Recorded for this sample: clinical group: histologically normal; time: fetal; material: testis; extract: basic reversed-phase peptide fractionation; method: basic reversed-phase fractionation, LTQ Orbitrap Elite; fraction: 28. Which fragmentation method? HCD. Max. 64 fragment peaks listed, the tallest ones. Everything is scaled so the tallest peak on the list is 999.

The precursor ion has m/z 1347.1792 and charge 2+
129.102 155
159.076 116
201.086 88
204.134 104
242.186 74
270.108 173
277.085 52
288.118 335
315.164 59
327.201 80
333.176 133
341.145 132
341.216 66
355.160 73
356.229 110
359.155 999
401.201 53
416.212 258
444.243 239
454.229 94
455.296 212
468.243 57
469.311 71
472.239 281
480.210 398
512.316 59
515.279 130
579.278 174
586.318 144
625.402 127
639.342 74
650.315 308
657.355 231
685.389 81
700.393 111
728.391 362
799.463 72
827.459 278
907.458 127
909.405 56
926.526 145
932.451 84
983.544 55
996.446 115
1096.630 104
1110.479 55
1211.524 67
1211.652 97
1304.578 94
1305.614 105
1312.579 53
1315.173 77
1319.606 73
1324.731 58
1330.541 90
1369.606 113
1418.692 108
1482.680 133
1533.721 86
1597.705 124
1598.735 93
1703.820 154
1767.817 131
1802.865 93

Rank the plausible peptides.
1) ASEAIKGAVVGIDLGTTNSC(cam)VAVM(ox)EGK (prob. 0.99)

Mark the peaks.
y2+ at 204.13, y3+ at 333.18, y4+ at 480.21, y5+ at 579.28, y6+ at 650.32, y8+ at 909.41, y9+ at 996.45, y10+ at 1110.48, y11+ at 1211.52, y12+ at 1312.58, y13+ at 1369.61, y14+ at 1482.68, y15+ at 1597.71, y17+ at 1767.82, b2+ at 159.08, b3+ at 288.12, b4+ at 359.16, b5+ at 472.24, b7+ at 657.36, b8+ at 728.39, b9+ at 827.46, b10+ at 926.53, b11+ at 983.54, b12+ at 1096.63, b13+ at 1211.65, b14+ at 1324.73, y1-H2O+ at 129.10, y3-H2O+ at 315.16, y4-CH4SO+ at 416.21, y5-CH4SO+ at 515.28, y6-CH4SO+ at 586.32, y7-CH4SO+ at 685.39, y9-CH4SO+ at 932.45, y13-CH4SO+ at 1305.61, y14-CH4SO+ at 1418.69, y15-CH4SO+ at 1533.72, y17-CH4SO+ at 1703.82, b3-H2O+ at 270.11, b4-H2O+ at 341.15, b5-H2O+ at 454.23, b7-H2O+ at 639.34, a5+ at 444.24, a8+ at 700.39, a9+ at 799.46, p-CH4SO++ at 1315.17, int. EA at 201.09, int. IK at 242.19, int. M(ox)E at 277.09, int. GAVV at 327.20, int. KGAV at 356.23, int. SEAI at 401.20

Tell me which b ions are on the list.
b2, b3, b4, b5, b7, b8, b9, b10, b11, b12, b13 and b14.

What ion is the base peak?
The peak at m/z 359.155 comes from b4+, that is, the first 4 residues (ASEA), charge 1+.

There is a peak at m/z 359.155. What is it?
m/z 359.155 is identified as b4+, representing the first 4 residues (ASEA), charge 1+.